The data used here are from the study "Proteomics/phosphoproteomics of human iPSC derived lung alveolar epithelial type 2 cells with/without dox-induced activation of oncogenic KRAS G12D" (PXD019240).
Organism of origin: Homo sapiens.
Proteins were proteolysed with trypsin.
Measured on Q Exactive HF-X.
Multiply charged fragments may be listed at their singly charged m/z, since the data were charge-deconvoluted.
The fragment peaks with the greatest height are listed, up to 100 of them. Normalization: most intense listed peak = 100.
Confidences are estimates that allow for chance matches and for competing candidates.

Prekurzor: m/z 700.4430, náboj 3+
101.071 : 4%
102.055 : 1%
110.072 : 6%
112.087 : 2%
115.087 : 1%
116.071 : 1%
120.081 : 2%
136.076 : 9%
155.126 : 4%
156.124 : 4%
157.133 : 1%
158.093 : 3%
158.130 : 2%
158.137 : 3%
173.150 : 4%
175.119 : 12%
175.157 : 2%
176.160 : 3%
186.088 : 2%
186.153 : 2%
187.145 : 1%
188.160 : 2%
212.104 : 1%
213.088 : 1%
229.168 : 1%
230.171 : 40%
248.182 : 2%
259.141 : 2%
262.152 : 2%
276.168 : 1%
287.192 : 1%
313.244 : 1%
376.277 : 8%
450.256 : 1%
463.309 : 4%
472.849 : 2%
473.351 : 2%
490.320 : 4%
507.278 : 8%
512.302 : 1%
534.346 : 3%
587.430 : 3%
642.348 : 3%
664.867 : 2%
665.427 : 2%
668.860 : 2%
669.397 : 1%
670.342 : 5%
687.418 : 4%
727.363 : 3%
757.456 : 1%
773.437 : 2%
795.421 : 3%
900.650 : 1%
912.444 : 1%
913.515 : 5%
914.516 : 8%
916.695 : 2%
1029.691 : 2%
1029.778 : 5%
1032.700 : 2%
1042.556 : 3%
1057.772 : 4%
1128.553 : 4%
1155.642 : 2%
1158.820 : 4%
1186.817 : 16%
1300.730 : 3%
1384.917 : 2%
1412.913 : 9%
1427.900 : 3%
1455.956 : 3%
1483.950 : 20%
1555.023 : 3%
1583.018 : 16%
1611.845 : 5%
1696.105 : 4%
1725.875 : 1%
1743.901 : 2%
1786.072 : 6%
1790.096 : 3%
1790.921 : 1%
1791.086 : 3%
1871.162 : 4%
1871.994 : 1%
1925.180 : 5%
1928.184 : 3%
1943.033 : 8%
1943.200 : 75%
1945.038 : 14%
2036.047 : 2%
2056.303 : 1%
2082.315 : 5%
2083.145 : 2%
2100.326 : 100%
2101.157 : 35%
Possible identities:
- (+229.16)-K(+229.16)K(+229.16)IEPEAVLQTR (99%)
Mods: a TMT 6/10/11-plex tag on the N-terminus, a TMT 6/10/11-plex tag on K1 and a TMT 6/10/11-plex tag on K2; Calculated mass: 2098.3083 Da; Precursor mass error: -0.5 ppm; Matched intensity: 29%; Backbone bonds with an ion: 10 of 11; Observed mass: 2098.307 Da; Order not shown by the fragments: P5-E6
Peak assignments: 101.071 (immonium Q), 102.055 (immonium E), 112.087 (immonium R-NH3), 158.093 (y1-NH3), 175.119 (y1), 230.171 (tag ion), 259.141 (y2-NH3), 276.168 (y2), 472.849 (b2++), 473.351 (b2++ iso1), 587.430 (b1), 687.418 (y6), 913.515 (y8), 916.695 (a2), 1029.778 (a3), 1042.556 (y9), 1057.772 (b3), 1155.642 (y10), 1158.820 (a4), 1186.817 (b4), 1384.917 (a6), 1412.913 (b6), 1455.956 (a7), 1483.950 (b7), 1555.023 (a8), 1583.018 (b8), 1696.105 (b9)